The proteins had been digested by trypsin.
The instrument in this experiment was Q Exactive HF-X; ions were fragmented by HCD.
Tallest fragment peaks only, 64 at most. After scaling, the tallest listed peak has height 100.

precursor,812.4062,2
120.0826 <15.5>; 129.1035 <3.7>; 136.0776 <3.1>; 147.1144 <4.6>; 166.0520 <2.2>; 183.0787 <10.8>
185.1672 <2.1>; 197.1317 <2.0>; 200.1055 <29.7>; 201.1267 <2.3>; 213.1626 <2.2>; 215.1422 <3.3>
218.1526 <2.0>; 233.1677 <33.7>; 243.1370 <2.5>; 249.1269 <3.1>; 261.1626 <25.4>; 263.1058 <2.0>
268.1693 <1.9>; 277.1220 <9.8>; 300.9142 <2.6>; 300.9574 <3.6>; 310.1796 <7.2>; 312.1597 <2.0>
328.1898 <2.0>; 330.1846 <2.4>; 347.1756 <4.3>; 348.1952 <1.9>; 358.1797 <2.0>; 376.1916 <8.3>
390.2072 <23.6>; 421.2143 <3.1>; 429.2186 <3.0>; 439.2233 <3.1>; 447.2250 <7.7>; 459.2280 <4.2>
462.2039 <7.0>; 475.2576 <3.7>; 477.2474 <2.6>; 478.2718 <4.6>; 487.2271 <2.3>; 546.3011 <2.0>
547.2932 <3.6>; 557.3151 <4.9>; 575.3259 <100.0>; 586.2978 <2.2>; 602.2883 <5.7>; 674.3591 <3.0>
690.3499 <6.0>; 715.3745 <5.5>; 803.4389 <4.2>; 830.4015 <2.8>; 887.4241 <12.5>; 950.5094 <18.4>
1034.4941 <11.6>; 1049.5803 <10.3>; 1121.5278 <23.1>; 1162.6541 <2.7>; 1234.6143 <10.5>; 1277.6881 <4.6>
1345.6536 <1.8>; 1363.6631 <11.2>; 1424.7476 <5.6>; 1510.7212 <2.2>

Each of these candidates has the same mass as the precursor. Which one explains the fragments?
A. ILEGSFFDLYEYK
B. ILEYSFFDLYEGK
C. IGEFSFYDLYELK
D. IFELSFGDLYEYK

D (IFELSFGDLYEYK).

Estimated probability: 90%
Identified fragments: 147.1144: y1, 310.1796: y2, 439.2233: y3, 602.2883: y4, 715.3745: y5, 830.4015: y6, 887.4241: y7, 1034.4941: y8, 1121.5278: y9, 1234.6143: y10, 1363.6631: y11, 1510.7212: y12, 261.1626: b2, 390.2072: b3, 129.1035: y1-H2O, 421.2143: y3-H2O, 1345.6536: y11-H2O, 233.1677: a2, 330.1846: int LSF-H2O, 348.1952: int LSF, 120.0826: F immonium, 136.0776: Y immonium
Looks chimeric with: AQFDLVFLDPPYAK (2+, m/z 812.43): 200.1055: b2, 218.1526: y2, 347.1756: b3, 462.2039: b4, 478.2718: y4, 575.3259: y5, 674.3591: b6, 690.3499: y6, 803.4389: y7, 950.5094: y8, 1049.5803: y9, 1277.6881: y11